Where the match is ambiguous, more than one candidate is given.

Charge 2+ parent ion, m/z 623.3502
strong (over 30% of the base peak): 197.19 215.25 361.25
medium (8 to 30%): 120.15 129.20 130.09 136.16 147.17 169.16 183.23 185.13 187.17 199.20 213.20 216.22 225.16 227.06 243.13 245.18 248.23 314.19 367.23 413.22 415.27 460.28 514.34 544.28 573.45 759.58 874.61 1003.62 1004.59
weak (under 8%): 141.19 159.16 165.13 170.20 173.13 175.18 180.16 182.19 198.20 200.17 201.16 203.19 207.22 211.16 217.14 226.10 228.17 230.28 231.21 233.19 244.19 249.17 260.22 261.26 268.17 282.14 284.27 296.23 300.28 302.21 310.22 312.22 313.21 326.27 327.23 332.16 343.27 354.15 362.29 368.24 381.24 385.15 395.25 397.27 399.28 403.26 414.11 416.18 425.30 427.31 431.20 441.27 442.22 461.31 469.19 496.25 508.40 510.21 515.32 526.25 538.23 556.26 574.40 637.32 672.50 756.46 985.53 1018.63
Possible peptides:
1. EIEDSVLVLTK (99%)
Chemical formula: C55H96N12O20
Theoretical neutral mass: 1244.6864 Da
Matched intensity: 38%
Protein's organism: Apis mellifera
Measured neutral mass: 1244.686 Da
Peptide ends: one end was not made by the enzyme
Order taken from the database: E1-I2
Fragment assignments:
a2	215.25
y3	361.25
y2	248.23
y1-H2O	129.20
y5	573.45
y1	147.17
y4	460.28
b2-H2O	225.16
b2	243.13
y9	1003.62
y8	874.61
y7	759.58
y9 M+1	1004.59
y6	672.50
y4 M+1	461.31
y3-H2O	343.27
b5-H2O	556.26
b4-H2O	469.19
b3-H2O	354.15
y3 M+1	362.29

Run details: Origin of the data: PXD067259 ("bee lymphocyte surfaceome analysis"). This one is from Apis mellifera. Digestion: trypsin. Tandem mass spectra were obtained on Orbitrap Exploris 240 by means of HCD fragmentation. Fragment m/z values are accurate only to about 0.5.